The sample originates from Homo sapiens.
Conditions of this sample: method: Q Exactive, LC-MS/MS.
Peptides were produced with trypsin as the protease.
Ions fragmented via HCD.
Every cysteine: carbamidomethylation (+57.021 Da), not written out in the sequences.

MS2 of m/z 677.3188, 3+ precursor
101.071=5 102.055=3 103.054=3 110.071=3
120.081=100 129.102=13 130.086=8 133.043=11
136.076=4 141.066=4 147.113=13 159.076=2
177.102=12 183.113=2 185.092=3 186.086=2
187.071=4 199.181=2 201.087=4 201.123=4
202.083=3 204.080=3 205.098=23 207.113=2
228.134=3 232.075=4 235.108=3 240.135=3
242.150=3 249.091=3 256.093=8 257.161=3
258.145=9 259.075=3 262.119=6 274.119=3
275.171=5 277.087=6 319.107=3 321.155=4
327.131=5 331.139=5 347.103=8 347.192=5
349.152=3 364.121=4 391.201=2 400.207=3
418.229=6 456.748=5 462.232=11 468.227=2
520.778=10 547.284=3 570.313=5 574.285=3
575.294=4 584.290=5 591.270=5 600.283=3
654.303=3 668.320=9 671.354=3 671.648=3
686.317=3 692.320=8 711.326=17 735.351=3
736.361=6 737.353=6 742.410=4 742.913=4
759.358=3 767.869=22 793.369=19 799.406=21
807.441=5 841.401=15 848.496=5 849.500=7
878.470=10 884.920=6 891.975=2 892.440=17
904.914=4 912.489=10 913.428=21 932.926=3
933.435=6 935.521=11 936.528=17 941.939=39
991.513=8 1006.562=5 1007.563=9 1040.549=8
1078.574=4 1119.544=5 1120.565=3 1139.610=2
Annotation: 147.113 is y1 +K, 275.171 is y2 +Q, 547.284 is y5 +NSA, 574.285 is y10^2, 654.303 is y11^2 +C, 711.326 is y12^2 +N, 767.869 is y13^2 +L, 841.401 is y14^2 +F, 884.920 is y15^2 +S, 913.428 is y16^2 +G, 941.939 is y17^2 +G, 205.098 is b2 +FG, 262.119 is b3 +G, 349.152 is b4 +S, 129.102 is y1-H2O, 130.086 is y1-NH3, 257.161 is y2-H2O, 258.145 is y2-NH3, 759.358 is y13-NH3^2, 904.914 is y16-NH3^2, 932.926 is y17-H2O^2, 933.435 is y17-NH3^2, 331.139 is b4-H2O, 177.102 is a2, 321.155 is a4, 671.648 is precursor-NH3^3, 141.066 is int SA-H2O, 159.076 is int SA, 202.083 is int NS, 207.113 is int SF-CO, 228.134 is int LN, 235.108 is int SF, 462.232 is int SFLN, 101.071 is Imm-Q, 102.055 is Imm-E, 120.081 is Imm-F, 133.043 is Imm-C(cam)
What it could be: {"FGGSFLNCVRESENSAQK": "firm"}
Calculated monoisotopic mass: 2028.9323 Da; Intensity explained: 53%; Bond coverage: 11 of 17; Protein match: Queuosine 5'-phosphate N-glycosylase/hydrolase (QNG1, Q5T6V5); Protein positions: 163-180